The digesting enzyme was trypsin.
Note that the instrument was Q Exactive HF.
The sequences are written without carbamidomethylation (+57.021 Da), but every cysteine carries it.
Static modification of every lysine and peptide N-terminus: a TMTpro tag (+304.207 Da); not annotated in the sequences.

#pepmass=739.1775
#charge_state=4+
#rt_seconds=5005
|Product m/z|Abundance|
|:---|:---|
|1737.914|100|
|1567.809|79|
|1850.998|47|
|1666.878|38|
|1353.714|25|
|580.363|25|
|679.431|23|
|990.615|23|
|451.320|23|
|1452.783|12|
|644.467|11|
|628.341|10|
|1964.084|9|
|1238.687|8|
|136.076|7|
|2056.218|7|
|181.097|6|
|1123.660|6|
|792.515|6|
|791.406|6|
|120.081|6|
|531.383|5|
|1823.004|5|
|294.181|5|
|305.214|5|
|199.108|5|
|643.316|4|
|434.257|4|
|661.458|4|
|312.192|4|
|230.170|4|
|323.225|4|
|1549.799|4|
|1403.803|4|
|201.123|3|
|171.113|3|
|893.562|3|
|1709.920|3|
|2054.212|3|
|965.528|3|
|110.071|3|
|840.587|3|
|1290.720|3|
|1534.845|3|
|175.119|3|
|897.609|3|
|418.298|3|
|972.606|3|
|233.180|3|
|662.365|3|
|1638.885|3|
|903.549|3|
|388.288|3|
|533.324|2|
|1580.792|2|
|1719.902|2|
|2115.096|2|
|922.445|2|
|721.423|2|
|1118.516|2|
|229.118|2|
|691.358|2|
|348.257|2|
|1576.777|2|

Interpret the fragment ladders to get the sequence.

The precursor at m/z 739.1775, charge 4+, has a neutral mass of 2952.681 Da.

y ions read from the C-terminal end; the starting point is water plus a proton (19.018):
y1 451.320: +432.302 = K(+304.21)
y2 580.363: +129.043 = E
y3 679.431: +99.068 = V
y4 792.515: +113.084 = L/I
y5 893.562: +101.047 = T
y6 990.615: +97.053 = P
The whole peptide (MH+) lies 1963.07 above the last y ion, matching a gap that this step does not resolve

From the N-terminus, the b series, with one proton (1.007) as its origin:
b1 434.257: +433.250 = E with the terminal +304.21
b3 691.358: +257.101 = a gap, perhaps A + W, or C(+57.02) + P, or E + Q
b4 1123.660: +432.302 = K(+304.21)
b5 1238.687: +115.027 = D
b6 1353.714: +115.027 = D
b7 1452.783: +99.069 = V
b8 1567.809: +115.026 = D
b9 1666.878: +99.069 = V
b10 1737.914: +71.036 = A
b11 1850.998: +113.084 = L/I
b12 1964.084: +113.086 = L/I

What the steps support is E[gap 257.101]KDDVDVALLPTLVEK; they leave the rest open. Mass does not tell L from I, so L stands for either.

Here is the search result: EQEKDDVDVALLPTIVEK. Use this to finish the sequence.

257.101: QE, 257.101 by calculation
Total: 2952.684 Da calculated, 2952.681 Da from the precursor.

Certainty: near certain, 99%
Fragment assignments:
451.320  y1
580.363  y2
679.431  y3
792.515  y4
893.562  y5
990.615  y6
434.257  b1
691.358  b3
1123.660  b4
1238.687  b5
1353.714  b6
1452.783  b7
1567.809  b8
1666.878  b9
1737.914  b10
1850.998  b11
1964.084  b12
972.606  y6-18
1549.799  b8-18
1719.902  b10-18
1638.885  a9
1709.920  a10
1823.004  a11
171.113  int(VA)
181.097  int(PT-18)
199.108  int(PT)
201.123  int(VE-28)
229.118  int(VE)
294.181  int(LPT-18)
312.192  int(LPT)
305.214  intact tag